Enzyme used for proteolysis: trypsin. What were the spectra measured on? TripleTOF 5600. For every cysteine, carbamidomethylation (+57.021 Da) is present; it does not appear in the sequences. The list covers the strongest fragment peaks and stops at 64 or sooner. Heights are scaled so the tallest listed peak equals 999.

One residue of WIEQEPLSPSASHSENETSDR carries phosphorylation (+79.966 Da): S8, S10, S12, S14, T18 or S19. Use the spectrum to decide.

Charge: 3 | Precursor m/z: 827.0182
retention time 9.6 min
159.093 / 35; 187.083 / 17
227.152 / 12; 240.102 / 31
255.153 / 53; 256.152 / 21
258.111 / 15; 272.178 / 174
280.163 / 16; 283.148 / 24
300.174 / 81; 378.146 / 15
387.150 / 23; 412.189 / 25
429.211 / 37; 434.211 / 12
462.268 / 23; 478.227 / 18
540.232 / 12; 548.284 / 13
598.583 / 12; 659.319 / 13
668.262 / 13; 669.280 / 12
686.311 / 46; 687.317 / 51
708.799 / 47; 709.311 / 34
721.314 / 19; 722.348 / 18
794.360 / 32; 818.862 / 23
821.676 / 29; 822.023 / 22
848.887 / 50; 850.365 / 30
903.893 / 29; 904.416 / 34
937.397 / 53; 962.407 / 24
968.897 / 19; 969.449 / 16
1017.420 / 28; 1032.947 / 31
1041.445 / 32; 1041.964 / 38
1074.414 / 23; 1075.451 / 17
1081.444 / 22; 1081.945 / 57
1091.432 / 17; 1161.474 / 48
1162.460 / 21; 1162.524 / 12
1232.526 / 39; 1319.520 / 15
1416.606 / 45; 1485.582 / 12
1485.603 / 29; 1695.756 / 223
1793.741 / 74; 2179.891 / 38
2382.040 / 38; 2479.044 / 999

Position of the modification: S8. Written out: WIEQEPLS(ph)PSASHSENETSDR. Supporting ion data: y13(2+) at 708.799, y12 at 1319.520 and y13 at 1416.606. Fit: S8, not S10. Fits S8, not S12: y13(2+) at 708.799, y10 at 1161.474 and y13 at 1416.606. The modification must be on S8, not on S14, to fit y13(2+) at 708.799, y8 at 937.397 and y10 at 1161.474.

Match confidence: near certain, 99%
Peak annotations: 159.093 imm(W), 272.178 a2, 300.174 b2, 378.146 PLS(ph) internal, 387.150 EQE internal, 429.211 b3, 478.227 y4, 669.280 b5-NH3, 686.311 b5, 708.799 y13(2+), 721.314 y6, 794.360 precursor-H3PO4(3+), 850.365 y7, 937.397 y8, 1017.420 y18-NH3(2+), 1041.445 y19-H3PO4(2+), 1081.444 y19-H2O(2+), 1081.945 y19-NH3(2+), 1161.474 y10, 1232.526 y11, 1319.520 y12, 1416.606 y13, 1485.603 y14-H3PO4, 1695.756 y16-H3PO4, 1793.741 y16, 2179.891 y19, 2479.044 precursor